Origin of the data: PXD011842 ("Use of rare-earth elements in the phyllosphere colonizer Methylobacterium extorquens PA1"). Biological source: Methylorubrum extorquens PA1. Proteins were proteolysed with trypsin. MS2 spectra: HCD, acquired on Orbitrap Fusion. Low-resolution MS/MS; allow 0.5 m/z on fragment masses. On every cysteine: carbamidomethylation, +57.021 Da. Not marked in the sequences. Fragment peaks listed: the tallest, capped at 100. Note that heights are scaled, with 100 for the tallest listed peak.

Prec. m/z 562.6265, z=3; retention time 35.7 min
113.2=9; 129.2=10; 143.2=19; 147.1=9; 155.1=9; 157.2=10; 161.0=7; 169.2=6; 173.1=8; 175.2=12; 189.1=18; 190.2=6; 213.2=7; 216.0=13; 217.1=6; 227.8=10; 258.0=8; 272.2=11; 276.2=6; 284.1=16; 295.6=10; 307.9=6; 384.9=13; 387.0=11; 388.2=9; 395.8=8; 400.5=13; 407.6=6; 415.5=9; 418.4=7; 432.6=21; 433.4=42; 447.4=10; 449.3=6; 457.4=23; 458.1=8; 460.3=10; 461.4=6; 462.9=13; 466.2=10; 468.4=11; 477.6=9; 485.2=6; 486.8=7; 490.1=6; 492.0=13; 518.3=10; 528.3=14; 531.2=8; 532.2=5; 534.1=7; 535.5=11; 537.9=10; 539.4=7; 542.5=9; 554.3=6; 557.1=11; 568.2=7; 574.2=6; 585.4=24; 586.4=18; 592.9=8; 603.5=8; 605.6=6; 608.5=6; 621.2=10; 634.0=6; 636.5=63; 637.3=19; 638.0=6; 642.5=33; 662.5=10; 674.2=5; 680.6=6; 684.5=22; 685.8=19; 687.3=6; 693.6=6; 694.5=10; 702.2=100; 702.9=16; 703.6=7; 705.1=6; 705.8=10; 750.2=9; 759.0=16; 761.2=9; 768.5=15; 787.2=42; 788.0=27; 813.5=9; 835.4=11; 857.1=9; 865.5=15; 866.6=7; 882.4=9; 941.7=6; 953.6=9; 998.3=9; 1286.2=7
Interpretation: LGIMSENEKVQAGGPR [near certain]
Modified residues: none
Formula: C70H120N22O24S
Theoretical neutral mass: 1684.8567 Da
Intensity explained: 33%
Backbone bonds with an ion: 11 of 15
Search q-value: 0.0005
From protein: Phosphoribosylaminoimidazole-succinocarboxamide synthase (purC, B7L1X6)
Protein positions: 246-261
Precursor neutral mass: 1684.858 Da
Residues whose order the peaks leave open: G2-I3, E8-K9, A12-G14
Peak assignments: 702.2 is y13++; 636.5 is y12++; 787.2 is y15++; 585.4 is y6; 457.4 is y5; 684.5 is y7; 143.2 is a2; 284.1 is b3; 528.3 is y10++; 175.2 is y1; 557.1 is precursor-H2O+++; 272.2 is y2; 157.2 is y1-H2O; 542.5 is b10-H2O++; 415.5 is b4; 395.8 is y11+++; 592.9 is y11++; 941.7 is y9